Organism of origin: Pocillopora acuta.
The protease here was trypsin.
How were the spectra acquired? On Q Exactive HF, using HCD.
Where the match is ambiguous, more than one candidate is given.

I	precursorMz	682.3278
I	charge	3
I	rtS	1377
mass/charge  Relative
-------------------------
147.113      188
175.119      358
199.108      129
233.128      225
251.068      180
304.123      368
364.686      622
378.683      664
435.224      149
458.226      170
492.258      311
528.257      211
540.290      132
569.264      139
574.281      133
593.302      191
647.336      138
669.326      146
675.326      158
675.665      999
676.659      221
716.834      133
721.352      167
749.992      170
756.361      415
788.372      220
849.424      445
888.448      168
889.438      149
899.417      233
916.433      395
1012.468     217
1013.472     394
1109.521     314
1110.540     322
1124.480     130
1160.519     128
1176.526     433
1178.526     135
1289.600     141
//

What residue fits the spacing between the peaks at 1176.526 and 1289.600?
Taking the difference yields 113.074, in agreement with leucine or isoleucine (L/I), residue mass 113.084.

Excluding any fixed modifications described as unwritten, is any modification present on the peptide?
No, nothing to report.

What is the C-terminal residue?
Arginine, i.e. R.

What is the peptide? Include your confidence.
MRFSPHIYNTEEHIDR [0.99]

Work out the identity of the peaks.
175.119: y1
540.290: y4
669.326: y5
899.417: y7
1013.472: y8
1176.526: y9
1289.600: y10
435.224: b3
756.361: b6
378.683: b6++
676.659: parent-NH3+++
528.257: int HIYN

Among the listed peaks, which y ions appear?
y1, y4, y5, y7, y8, y9 and y10.